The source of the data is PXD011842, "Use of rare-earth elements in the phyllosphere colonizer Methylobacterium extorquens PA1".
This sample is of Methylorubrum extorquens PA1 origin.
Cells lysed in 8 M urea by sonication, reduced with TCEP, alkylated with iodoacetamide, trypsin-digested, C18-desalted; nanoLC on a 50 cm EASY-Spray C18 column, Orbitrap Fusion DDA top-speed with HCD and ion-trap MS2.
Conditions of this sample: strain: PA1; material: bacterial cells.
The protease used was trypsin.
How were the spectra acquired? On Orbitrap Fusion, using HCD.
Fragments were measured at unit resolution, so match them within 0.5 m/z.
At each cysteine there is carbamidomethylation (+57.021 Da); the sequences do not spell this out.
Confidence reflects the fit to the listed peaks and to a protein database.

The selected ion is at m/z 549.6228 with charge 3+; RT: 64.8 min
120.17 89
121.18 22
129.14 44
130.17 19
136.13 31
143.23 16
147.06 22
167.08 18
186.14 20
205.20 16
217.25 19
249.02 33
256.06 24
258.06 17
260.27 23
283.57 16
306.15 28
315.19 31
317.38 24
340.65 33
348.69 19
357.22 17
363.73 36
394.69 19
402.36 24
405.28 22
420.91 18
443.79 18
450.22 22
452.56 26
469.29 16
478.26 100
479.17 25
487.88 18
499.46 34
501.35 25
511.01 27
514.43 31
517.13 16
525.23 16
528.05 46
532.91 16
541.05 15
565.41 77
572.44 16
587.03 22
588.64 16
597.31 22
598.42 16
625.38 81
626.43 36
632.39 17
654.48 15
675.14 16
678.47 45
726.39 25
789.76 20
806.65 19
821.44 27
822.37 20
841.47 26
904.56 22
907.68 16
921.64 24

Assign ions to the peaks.
y1 +K (147.06); y2 +L (260.27); y4 +AA (402.36); y5 +Y (565.41); y6 +L (678.47); y7 +Q (806.65); y8 +D (921.64); b3 +RSA (315.19); b4 +Y (478.26); b5 +F (625.38); b6 +T (726.39); b6 2+ (363.73); b7 +D (841.47); y8-NH3 (904.56); b9-H2O 2+ (532.91); a1 or y1-H2O (129.14); imm F (120.17); imm Y (136.13); b4 isotope (479.17); b5 isotope (626.43)

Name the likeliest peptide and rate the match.
RSAYFTDQLYAALK [0.99]